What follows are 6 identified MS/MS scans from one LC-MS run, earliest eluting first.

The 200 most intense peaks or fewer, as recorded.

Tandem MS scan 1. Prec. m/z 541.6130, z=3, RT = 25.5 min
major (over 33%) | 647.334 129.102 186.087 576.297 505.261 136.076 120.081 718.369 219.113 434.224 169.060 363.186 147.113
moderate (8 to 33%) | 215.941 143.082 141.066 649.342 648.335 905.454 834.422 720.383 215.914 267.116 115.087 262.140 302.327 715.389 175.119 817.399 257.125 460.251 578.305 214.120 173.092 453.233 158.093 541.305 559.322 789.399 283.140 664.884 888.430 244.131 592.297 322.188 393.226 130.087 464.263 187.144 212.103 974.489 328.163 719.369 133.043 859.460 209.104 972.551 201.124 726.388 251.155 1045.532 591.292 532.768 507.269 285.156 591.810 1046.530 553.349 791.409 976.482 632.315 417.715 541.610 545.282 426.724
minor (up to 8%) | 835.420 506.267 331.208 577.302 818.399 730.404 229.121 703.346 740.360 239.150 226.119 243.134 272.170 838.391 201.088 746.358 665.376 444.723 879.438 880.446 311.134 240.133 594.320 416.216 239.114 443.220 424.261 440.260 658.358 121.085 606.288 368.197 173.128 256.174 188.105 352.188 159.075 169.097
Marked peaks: y(7) 647.334; y(1)-H2O 129.102; b(2) 186.087; y(6) 576.297; y(5) 505.261; y(8) 718.369; y(4) 434.224; b(2)-NH3 169.060; y(3) 363.186; y(1) 147.113; internal AA 143.082; b(7) 649.342; y(7) isotope 648.335; b(10) 905.454; b(9) 834.422; b(8) 720.383; internal AA-CO 115.087; y(2) 262.140; b(9)-NH3 817.399; b(3) 257.125; b(6) 578.305; internal AAA 214.120; y(3)-H2O++ 173.092; b(10)++ 453.233; a(2) 158.093; y(9) 789.399; b(10)-NH3 888.430; y(2)-H2O 244.131; internal ALH 322.188; internal AALH 393.226; y(1)-NH3 130.087; y(11) 974.489; b(4) 328.163; y(8) isotope 719.369; y(4)-NH3++ 209.104; y(12) 1045.532; internal AAAA 285.156; y(12) isotope 1046.530; b(11) 976.482; b(7)-NH3 632.315; b(9)++ 417.715; parent+++ 541.610; b(9) isotope 835.420; y(5) isotope 506.267; y(6) isotope 577.302; b(9)-NH3 isotope 818.399; b(8)-NH3 703.346; b(10)-NH3++ 444.723; b(4)-NH3 311.134; y(4)-H2O 416.216; b(3)-H2O 239.114; y(10)-H2O++ 443.220
Likeliest peptide: ANAALHAANAAAAAATDK, confident, 99%
PTMs: none
Intensity explained: 60%

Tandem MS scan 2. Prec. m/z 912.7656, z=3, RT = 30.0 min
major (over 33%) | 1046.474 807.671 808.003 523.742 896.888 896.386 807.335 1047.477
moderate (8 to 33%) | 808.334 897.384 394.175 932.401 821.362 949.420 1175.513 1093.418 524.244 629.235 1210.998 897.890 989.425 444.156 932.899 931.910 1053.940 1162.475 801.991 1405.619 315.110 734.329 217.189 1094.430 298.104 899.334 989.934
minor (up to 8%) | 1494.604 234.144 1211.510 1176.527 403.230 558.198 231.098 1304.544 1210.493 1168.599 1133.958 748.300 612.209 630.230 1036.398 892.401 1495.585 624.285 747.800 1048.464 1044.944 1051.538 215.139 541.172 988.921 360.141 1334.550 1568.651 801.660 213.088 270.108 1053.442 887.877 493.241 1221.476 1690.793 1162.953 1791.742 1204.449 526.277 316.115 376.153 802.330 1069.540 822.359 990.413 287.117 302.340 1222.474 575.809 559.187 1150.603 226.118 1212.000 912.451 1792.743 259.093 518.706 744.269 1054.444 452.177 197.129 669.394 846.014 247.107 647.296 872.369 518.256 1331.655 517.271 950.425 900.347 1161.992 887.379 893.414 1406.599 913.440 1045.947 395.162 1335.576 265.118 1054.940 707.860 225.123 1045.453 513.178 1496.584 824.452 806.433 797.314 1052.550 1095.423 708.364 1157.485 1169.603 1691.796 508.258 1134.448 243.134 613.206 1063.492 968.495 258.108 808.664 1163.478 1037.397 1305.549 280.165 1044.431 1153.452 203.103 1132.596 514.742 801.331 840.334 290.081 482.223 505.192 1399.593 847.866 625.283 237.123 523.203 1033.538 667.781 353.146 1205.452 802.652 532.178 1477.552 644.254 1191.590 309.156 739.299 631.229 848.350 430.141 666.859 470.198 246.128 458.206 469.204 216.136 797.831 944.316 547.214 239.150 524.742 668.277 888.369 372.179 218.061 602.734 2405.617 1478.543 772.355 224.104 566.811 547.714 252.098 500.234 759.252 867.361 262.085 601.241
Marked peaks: y(10) 1046.474; y(10)++ 523.742; y(10) isotope 1047.477; y(9)-NH3 932.401; y(7) 821.362; y(9) 949.420; y(11) 1175.513; y(10)++ isotope 524.244; y(13) 1405.619; y(6) 734.329; y(11) isotope 1176.527; y(3) 403.230; y(12) 1304.544; b(11) 1168.599; y(8) 892.401; b(10)-H2O 1051.538; a(2) 215.139; internal TEE 360.141; y(14) 1568.651; b(15) 1690.793; b(10)-H2O++ 526.277; b(10) 1069.540; y(7) isotope 822.359; b(11)-H2O++ 575.809; b(11)-H2O 1150.603; internal PGA 226.118; y(5) 647.296; y(4) 518.256; y(9) isotope 950.425; b(13)-H2O++ 707.860; b(2)-H2O 225.123; b(7) 824.452; b(7)-H2O 806.433; b(10)-H2O isotope 1052.550; b(13)-H2O++ isotope 708.364; y(11)-H2O 1157.485; b(11) isotope 1169.603; b(15) isotope 1691.796; b(2) 243.134; b(9) 968.495; y(12) isotope 1305.549; y(10)-H2O++ 514.742; b(4)-H2O 482.223; internal YTEE 523.203; y(10)++ 2nd isotope 524.742; b(3) 372.179; b(4) 500.234
Likeliest peptide: ELEQKPVGSTVYTEEPGASSEDLDR, confident, 99%
PTMs: none
Intensity explained: 31%
Likely also present: EADPGC[Carbamidomethyl]EDAPTVC[Carbamidomethyl]LQGHC[Carbamidomethyl]DMVC[Carbamidomethyl]SK (3+, m/z 912.71): y(2) 234.144; b(3) 316.115; y(3) 394.175; y(4) 493.241; y(5) 624.285; y(8) 1036.398; y(9) 1093.418; y(10) 1221.476

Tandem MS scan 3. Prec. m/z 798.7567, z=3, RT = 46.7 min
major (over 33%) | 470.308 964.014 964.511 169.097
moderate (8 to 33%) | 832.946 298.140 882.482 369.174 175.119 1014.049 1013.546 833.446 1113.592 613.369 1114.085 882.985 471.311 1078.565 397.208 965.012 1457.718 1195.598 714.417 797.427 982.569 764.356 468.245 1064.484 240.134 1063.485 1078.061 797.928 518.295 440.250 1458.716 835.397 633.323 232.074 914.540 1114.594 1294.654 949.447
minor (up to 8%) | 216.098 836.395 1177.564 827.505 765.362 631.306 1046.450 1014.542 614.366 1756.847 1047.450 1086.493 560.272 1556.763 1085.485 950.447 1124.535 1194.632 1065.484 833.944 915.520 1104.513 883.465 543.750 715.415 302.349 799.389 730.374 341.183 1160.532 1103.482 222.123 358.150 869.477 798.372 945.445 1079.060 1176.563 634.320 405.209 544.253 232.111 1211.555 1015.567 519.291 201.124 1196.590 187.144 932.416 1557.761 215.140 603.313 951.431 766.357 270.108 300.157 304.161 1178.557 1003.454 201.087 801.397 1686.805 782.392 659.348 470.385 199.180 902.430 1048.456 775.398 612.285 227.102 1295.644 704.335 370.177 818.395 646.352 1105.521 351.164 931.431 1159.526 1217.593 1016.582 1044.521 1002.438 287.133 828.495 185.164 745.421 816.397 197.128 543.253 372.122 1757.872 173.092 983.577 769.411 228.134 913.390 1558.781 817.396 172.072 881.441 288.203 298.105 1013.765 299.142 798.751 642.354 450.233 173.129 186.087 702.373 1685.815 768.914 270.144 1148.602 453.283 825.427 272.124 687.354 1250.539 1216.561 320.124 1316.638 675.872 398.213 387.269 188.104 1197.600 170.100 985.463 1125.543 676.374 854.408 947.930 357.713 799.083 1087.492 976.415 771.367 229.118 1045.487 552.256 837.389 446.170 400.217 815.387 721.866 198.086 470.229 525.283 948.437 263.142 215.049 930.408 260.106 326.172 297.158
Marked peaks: y(4) 470.308; y(18)++ 964.014; y(18)++ isotope 964.511; b(2) 169.097; y(16)++ 832.946; internal PAE 298.140; y(17)++ 882.482; b(4) 369.174; y(1) 175.119; y(19)++ isotope 1014.049; y(19)++ 1013.546; y(16)++ isotope 833.446; y(21)++ 1113.592; y(21)++ isotope 1114.085; y(17)++ isotope 882.985; y(4) isotope 471.311; y(20)++ isotope 1078.565; internal PAEV 397.208; y(18)++ 2nd isotope 965.012; y(10) 982.569; b(5) 468.245; b(3) 240.134; y(20)++ 1078.061; a(5) 440.250; y(21)++ 2nd isotope 1114.594; b(6) 631.306; internal PAEVY 560.272; y(12) 1194.632; y(16)++ 2nd isotope 833.944; b(7) 730.374; a(4) 341.183; b(3)-H2O 222.123; y(9) 869.477; y(20)++ 2nd isotope 1079.060; internal EV-CO 201.124; a(6) 603.313; internal GDP 270.108; internal AEV 300.157; internal AE 201.087; b(4) isotope 370.177; b(4)-H2O 351.164; b(10) 1044.521; internal PV 197.128; internal AE-CO 173.092; y(10) isotope 983.577; y(14)++ isotope 769.411; internal VAG 228.134; internal PAE isotope 299.142; parent+++ 798.751; y(6) 642.354; b(5)-H2O 450.233; y(14)++ 768.914; y(4)-NH3 453.283; internal VGD 272.124; y(13)++ 675.872; internal PAEV isotope 398.213; b(2) isotope 170.100; y(13)++ isotope 676.374; parent+++ isotope 799.083; internal EV 229.118; internal PDL 326.172
Likeliest peptide: APAEVYVAGWRPDLGAVGDPVVR, confident, 99%
PTMs: none
Intensity explained: 53%

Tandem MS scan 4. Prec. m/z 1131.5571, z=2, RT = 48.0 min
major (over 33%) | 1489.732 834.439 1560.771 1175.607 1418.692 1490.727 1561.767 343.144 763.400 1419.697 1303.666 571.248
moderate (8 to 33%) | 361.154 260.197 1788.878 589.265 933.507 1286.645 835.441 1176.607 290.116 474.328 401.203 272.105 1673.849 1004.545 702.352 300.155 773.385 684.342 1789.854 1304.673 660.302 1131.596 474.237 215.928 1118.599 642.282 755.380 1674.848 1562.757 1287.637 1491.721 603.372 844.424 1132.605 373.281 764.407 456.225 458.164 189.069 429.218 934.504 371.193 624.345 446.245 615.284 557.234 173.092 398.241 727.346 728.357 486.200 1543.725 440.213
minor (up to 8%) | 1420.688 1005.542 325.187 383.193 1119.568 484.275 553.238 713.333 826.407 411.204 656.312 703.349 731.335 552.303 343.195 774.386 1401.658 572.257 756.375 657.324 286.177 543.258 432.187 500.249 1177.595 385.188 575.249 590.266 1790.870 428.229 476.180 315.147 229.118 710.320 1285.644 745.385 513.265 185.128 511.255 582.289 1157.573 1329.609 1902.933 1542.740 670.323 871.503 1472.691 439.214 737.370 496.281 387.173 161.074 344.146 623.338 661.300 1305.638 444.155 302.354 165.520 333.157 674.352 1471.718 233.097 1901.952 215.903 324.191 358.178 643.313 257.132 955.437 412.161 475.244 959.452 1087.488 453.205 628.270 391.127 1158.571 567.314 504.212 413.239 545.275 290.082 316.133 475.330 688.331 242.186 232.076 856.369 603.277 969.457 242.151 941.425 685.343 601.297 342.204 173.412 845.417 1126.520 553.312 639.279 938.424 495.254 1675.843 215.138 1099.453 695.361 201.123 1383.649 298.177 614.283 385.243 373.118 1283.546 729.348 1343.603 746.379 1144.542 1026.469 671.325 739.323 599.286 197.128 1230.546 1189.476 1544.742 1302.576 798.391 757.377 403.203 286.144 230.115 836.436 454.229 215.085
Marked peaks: y(14) 1489.732; y(7) 834.439; y(15) 1560.771; y(11) 1175.607; y(13) 1418.692; y(14) isotope 1490.727; y(15) isotope 1561.767; b(4)-H2O 343.144; y(6) 763.400; y(13) isotope 1419.697; y(12) 1303.666; b(4) 361.154; y(2) 260.197; y(17) 1788.878; b(6) 589.265; y(8) 933.507; y(12)-NH3 1286.645; y(7) isotope 835.441; y(11) isotope 1176.607; b(3) 290.116; y(4) 474.328; internal TALD 401.203; b(3)-H2O 272.105; y(16) 1673.849; y(9) 1004.545; b(7) 702.352; internal ALD 300.155; b(8) 773.385; b(7)-H2O 684.342; y(12) isotope 1304.673; b(5) 474.237; b(8)-H2O 755.380; y(16) isotope 1674.848; y(15) 2nd isotope 1562.757; y(12)-NH3 isotope 1287.637; y(14) 2nd isotope 1491.721; y(5) 603.372; b(9) 844.424; y(3) 373.281; y(6) isotope 764.407; b(5)-H2O 456.225; b(2) 189.069; y(8) isotope 934.504; internal DLAA 371.193; a(5) 446.245; internal TA 173.092; y(13) 2nd isotope 1420.688; y(9) isotope 1005.542; b(9)-H2O 826.407; b(7) isotope 703.349; b(8) isotope 774.386; y(13)-NH3 1401.658; internal TAL 286.177; b(6) isotope 590.266; internal LD 229.118; y(6)-H2O 745.385; internal AL 185.128; b(14) 1329.609; y(14)-NH3 1472.691; a(2) 161.074; b(4)-H2O isotope 344.146; a(4) 333.157; a(7) 674.352; y(14)-H2O 1471.718; internal MT 233.097; y(18) 1901.952; b(5) isotope 475.244; b(10) 959.452; internal C[Carbamidomethyl]ET 391.127; internal C[Carbamidomethyl]ETI 504.212; internal ALDL 413.239; internal C[Carbamidomethyl]E 290.082; y(4) isotope 475.330; y(2)-H2O 242.186; internal AC[Carbamidomethyl] 232.076; internal AVA 242.151; b(7)-H2O isotope 685.343; internal LDL 342.204; b(12)-H2O 1126.520; y(16) 2nd isotope 1675.843; internal TI 215.138; internal LD-CO 201.123; internal C[Carbamidomethyl]ET-H2O 373.118; y(6)-NH3 746.379; internal TI-H2O 197.128; internal MT-H2O 215.085
Likeliest peptide: GMTALDLAADQGNAVAC[Carbamidomethyl]ETILK, confident, 99%
PTMs: carbamidomethylation on C17
Intensity explained: 69%

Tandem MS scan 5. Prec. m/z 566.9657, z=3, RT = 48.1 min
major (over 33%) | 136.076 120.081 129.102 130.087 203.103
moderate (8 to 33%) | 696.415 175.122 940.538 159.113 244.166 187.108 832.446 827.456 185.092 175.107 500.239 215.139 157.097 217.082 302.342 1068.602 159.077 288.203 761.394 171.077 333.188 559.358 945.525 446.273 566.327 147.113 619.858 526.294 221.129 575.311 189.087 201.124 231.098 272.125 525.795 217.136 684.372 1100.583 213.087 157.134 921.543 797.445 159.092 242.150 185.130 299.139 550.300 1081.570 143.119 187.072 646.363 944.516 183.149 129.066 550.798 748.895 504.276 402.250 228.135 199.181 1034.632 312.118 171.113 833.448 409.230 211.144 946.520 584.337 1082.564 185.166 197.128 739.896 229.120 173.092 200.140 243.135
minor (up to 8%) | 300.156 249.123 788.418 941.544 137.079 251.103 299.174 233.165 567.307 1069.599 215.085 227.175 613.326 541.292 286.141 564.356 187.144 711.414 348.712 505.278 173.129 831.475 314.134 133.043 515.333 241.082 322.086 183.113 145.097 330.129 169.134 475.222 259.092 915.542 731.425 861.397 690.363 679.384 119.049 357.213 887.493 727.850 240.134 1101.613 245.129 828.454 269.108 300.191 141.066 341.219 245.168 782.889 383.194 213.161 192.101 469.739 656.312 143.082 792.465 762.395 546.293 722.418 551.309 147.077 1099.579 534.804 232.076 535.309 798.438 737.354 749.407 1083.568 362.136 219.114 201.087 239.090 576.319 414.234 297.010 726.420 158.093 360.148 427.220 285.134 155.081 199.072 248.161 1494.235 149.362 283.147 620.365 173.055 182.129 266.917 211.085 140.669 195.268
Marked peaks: b(2) 203.103; y(6) 696.415; y(8) 940.538; y(7) 827.456; b(2)-H2O 185.092; a(2) 175.107; y(9) 1068.602; y(3) 333.188; y(5) 559.358; y(4) 446.273; y(11)++ 619.858; y(9)-NH3++ 526.294; y(9)-H2O++ 525.795; y(12)++ 684.372; y(13)++ 748.895; internal EEA-H2O 312.118; y(10)++ 584.337; y(13)-H2O++ 739.896; internal EAV 300.156; y(8) isotope 941.544; internal AVQ 299.174; y(9) isotope 1069.599; y(6)++ 348.712; b(3)-H2O 314.134; internal EEA 330.129; y(6)-NH3 679.384; y(7) isotope 828.454; internal VQL 341.219; y(9)++ 534.804; y(9)++ isotope 535.309; y(7)++ 414.234; y(1)-NH3 158.093; y(11)++ isotope 620.365
Likeliest peptide: TTEEAVQLMHLIASR, confident, 99%
PTMs: none
Intensity explained: 22%
Likely also present: TDYYTFYC[Carbamidomethyl]AHFALLGMHR (4+, m/z 567.26): b(2) 217.082; y(4) 500.239; y(5) 613.326; y(7) 797.445; y(8) 944.516; y(9) 1081.570

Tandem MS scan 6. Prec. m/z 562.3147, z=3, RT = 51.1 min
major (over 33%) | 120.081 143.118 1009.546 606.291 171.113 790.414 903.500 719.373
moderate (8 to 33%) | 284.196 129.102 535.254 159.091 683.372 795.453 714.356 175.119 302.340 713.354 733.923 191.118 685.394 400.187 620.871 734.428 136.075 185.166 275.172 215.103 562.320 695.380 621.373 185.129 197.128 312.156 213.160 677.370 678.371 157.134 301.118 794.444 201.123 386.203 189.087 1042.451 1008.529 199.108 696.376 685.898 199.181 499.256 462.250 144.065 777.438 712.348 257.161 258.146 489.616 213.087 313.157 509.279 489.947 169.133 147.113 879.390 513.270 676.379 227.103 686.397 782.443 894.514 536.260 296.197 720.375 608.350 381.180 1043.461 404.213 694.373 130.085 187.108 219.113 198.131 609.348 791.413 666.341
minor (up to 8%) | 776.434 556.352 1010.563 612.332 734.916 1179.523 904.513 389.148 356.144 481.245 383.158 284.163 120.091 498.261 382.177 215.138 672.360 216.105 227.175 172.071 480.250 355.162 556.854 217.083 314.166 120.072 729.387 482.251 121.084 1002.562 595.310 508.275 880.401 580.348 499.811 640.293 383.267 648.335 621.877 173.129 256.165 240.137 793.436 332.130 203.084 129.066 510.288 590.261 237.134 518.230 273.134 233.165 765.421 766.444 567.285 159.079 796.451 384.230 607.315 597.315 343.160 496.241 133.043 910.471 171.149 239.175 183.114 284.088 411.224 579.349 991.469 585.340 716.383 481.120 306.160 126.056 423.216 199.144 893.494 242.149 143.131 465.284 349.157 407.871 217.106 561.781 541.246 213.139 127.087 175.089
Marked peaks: a(2) 143.118; y(5) 606.291; b(2) 171.113; y(7) 790.414; y(8) 903.500; y(6) 719.373; b(3) 284.196; y(1)-H2O 129.102; y(4) 535.254; b(7) 683.372; y(2) 275.172; y(3)-H2O 386.203; y(2)-H2O 257.161; y(2)-NH3 258.146; y(1) 147.113; b(8) 782.443; y(4) isotope 536.260; y(6) isotope 720.375; y(3) 404.213; y(1)-NH3 130.085; y(7) isotope 791.413; b(7)-NH3 666.341; internal MEQ 389.148; y(9) 1002.562; b(4) 383.267; internal ALA 256.165; internal AME 332.130; y(4)-NH3 518.230; b(8)-NH3 765.421; internal NEV 343.160
Likeliest peptide: AVIVGNEVLALAMEQK, confident, 99%
PTMs: none
Intensity explained: 27%

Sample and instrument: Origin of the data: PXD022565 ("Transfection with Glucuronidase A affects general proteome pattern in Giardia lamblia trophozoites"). Species sampled: Giardia duodenalis assemblage B. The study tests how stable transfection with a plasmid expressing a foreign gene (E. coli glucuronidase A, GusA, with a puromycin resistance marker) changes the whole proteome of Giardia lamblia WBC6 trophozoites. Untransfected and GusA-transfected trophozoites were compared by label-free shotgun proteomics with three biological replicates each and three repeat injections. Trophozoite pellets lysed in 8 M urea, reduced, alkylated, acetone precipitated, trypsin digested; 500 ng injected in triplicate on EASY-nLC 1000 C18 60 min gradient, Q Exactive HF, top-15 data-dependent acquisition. Digestion: trypsin. Instrument: Q Exactive HF (fragmentation by HCD).